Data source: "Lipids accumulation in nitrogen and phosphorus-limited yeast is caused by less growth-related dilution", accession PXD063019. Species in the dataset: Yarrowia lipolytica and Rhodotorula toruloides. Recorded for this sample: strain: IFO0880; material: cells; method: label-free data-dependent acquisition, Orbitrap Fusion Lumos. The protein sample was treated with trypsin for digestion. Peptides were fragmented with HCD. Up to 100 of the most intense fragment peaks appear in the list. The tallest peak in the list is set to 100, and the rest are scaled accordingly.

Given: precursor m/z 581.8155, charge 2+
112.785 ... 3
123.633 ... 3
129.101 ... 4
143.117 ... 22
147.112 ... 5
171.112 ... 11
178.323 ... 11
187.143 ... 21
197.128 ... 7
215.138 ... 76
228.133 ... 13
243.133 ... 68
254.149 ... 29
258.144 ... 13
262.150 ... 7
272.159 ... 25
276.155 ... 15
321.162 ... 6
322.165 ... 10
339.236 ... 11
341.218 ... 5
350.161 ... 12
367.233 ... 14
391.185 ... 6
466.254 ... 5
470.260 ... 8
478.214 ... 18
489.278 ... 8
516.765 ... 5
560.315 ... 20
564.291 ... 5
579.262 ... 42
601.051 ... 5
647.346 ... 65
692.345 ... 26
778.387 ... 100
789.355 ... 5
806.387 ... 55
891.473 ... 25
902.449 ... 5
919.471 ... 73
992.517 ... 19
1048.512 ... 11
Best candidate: GLTLMSAQVSR (high)
Modifications: none; Molecular formula: C48H87N15O16S; Calculated monoisotopic mass: 1161.6176 Da; Intensity explained: 38%; Bonds covered: 7 of 10; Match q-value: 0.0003; Stretches of unproven order: G1-L2, Q8-V9, S10-R11
Peak annotations: [(143.117, "a2"), (171.112, "b2"), (254.149, "b3-H2O"), (262.150, "y2"), (272.159, "b3"), (367.233, "b4-H2O"), (489.278, "y4"), (560.315, "y5"), (647.346, "y6"), (778.387, "y7"), (891.473, "y8"), (992.517, "y9")]